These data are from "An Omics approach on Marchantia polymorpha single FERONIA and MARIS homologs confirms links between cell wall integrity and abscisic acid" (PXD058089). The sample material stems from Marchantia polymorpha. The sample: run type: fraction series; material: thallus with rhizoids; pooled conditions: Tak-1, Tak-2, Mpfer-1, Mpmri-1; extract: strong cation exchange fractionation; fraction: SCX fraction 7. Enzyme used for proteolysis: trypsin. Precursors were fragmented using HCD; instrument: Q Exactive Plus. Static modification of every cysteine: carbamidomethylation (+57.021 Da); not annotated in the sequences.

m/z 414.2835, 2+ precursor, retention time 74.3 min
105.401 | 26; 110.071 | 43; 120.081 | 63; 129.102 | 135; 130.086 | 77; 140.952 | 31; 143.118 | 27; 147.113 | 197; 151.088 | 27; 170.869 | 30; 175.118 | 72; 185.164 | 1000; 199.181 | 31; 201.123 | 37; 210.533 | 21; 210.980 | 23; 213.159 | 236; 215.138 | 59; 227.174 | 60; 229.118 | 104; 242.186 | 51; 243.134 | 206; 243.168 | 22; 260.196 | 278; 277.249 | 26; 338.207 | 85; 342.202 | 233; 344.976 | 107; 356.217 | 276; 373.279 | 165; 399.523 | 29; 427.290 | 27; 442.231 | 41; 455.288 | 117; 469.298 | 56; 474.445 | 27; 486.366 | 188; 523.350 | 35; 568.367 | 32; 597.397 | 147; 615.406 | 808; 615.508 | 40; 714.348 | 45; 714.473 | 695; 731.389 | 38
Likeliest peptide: IVELLIK (65%); IVELLLK (30%)
The sequence fits with Ile and with Leu.
Neutral mass: 826.552 Da
Fragment ions for the first candidate:
y(1)-H2O+: 129.102
y(1)-NH3+: 130.086
y(1)+: 147.113
a(2)+: 185.164
internal LL-CO: 199.181
internal VE-CO: 201.123
b(2)+: 213.159
internal EL-CO: 215.138
internal LL: 227.174
internal VE: 229.118
y(2)-H2O+: 242.186
internal EL: 243.134
y(2)-NH3+: 243.168
y(2)+: 260.196
internal ELL-H2O: 338.207
b(3)+: 342.202
internal ELL: 356.217
y(3)+: 373.279
a(4)+: 427.290
b(4)+: 455.288
internal ELLI: 469.298
y(4)+: 486.366
b(5)+: 568.367
y(5)-H2O+: 597.397
y(5)+: 615.406
y(6)+: 714.473